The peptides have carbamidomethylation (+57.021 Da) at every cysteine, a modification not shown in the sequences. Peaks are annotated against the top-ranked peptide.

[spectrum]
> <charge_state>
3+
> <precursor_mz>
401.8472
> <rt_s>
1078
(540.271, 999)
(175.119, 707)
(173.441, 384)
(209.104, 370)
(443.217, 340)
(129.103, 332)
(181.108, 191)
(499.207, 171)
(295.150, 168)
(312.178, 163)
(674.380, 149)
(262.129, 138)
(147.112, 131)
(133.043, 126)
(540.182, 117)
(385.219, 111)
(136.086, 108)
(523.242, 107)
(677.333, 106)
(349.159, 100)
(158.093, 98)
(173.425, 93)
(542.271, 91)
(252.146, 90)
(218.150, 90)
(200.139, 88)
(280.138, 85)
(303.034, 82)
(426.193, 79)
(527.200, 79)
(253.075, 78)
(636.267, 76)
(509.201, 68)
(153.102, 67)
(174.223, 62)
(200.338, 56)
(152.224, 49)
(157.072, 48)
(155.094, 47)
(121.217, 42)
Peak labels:
y1: 175.119
y2: 312.178
y3: 443.217
y4: 540.271
y5: 677.333
b2: 209.104
b3: 280.138
b5: 527.200
y1-NH3: 158.093
y2-NH3: 295.150
y3-NH3: 426.193
y4-NH3: 523.242
b3-H2O: 262.129
b4-H2O: 349.159
b5-H2O: 509.201
a2: 181.108
a3: 252.146
a5: 499.207
imm. C(cam): 133.043
Candidate peptides:
- HAASCHPMHR [99%]
Molecular formula: C48H74N20O13S2
Backbone bonds with an ion: 7 of 9
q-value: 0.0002
From protein: DNA topoisomerase 3-beta-1 (Top3b, Q9Z321)
Stretches of unproven order: H1-A2, S4-C5

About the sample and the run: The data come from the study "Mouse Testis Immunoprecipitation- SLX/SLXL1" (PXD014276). Sample organism: Mus musculus. The sample: material: testis lysate; treatment: SLX/SLXL1 antibody immunoprecipitation. The proteins underwent trypsin digestion. Fragmented using HCD.